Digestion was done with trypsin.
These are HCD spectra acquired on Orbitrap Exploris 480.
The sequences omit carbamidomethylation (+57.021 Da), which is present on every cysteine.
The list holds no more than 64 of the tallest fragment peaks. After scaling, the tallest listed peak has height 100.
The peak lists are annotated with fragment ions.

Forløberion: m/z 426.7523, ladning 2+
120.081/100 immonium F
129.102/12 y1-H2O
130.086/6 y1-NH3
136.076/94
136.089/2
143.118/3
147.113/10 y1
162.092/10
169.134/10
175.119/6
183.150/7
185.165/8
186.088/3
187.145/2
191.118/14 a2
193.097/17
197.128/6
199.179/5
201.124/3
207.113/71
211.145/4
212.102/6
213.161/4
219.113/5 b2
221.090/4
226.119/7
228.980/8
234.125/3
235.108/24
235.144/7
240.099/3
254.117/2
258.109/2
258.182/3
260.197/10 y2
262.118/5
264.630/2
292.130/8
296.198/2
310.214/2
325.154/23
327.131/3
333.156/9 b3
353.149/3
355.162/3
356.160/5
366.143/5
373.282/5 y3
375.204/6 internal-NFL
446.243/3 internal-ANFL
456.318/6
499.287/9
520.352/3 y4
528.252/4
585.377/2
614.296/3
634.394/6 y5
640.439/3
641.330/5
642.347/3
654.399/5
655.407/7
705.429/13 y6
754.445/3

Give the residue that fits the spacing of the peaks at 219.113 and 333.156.
A gap of 114.043 fits asparagine (N), residue mass 114.043.

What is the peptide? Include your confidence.
FANFLLK, probability 99%

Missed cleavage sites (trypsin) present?
None.

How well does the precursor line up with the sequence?
The computed m/z is 426.7525; the error is therefore -0.6 ppm.

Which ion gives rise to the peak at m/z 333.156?
The identity of the m/z 333.156 peak is b3: the first 3 residues (FAN), charge 1+.